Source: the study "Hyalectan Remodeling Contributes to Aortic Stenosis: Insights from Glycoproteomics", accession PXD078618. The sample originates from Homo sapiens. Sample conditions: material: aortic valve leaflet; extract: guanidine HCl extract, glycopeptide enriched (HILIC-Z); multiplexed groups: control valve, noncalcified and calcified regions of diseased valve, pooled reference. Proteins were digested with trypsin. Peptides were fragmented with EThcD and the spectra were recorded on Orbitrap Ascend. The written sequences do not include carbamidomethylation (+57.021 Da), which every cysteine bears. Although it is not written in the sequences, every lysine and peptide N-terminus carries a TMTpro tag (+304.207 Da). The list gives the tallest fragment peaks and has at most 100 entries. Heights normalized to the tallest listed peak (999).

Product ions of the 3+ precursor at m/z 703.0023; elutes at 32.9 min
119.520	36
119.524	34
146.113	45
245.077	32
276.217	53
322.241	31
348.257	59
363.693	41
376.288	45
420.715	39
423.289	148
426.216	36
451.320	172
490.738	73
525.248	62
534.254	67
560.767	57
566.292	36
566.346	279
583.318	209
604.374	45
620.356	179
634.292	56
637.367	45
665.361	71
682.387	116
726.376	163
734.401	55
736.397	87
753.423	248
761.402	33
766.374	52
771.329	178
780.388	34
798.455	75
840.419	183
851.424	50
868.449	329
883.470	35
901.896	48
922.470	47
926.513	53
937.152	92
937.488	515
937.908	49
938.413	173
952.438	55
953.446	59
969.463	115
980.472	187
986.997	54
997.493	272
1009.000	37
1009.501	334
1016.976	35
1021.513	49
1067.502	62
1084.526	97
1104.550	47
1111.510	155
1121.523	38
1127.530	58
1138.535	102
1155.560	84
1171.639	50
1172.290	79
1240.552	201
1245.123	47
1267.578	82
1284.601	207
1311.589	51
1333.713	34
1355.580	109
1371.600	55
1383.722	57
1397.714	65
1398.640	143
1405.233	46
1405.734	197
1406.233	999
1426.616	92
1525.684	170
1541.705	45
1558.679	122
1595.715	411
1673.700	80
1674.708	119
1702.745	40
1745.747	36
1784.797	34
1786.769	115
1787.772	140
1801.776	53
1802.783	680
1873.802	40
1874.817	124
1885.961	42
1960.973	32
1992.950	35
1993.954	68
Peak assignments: y1 (451.320) | y2 (566.346) | y3 (726.376) | y3++ (363.693) | y4 (840.419) | y4++ (420.715) | y5 (969.463) | y7 (1127.530) | y9 (1371.600) | y11 (1541.705) | z5 (953.446) | z7 (1111.510) | z8 (1240.552) | z9 (1355.580) | z10 (1426.616) | z11 (1525.684) | b2 (566.292) | b3 (665.361) | b4 (736.397) | b5 (851.424) | b6 (980.472) | b7 (1067.502) | b8 (1138.535) | b9 (1267.578) | c1 (423.289) | c2 (583.318) | c3 (682.387) | c4 (753.423) | c5 (868.449) | c6 (997.493) | c7 (1084.526) | c8 (1155.560) | c9 (1284.601) | c10 (1398.640) | c11 (1558.679) | c12 (1673.700) | y5-NH3 (952.438) | a3 (637.367) | DE internal (245.077) | c12 iso1 (1674.708)
Best hit: TCVADESAENCDK
Confidence: 99%
Modifications: only the fixed ones
Formula: C72[13C]14H141N19[15N]4O33S2
Calculated monoisotopic mass: 2105.9855 Da
Matched intensity: 44%
Protein: Albumin (ALB, P02768)
Protein's organism: Homo sapiens
Neutral mass: 2105.985 Da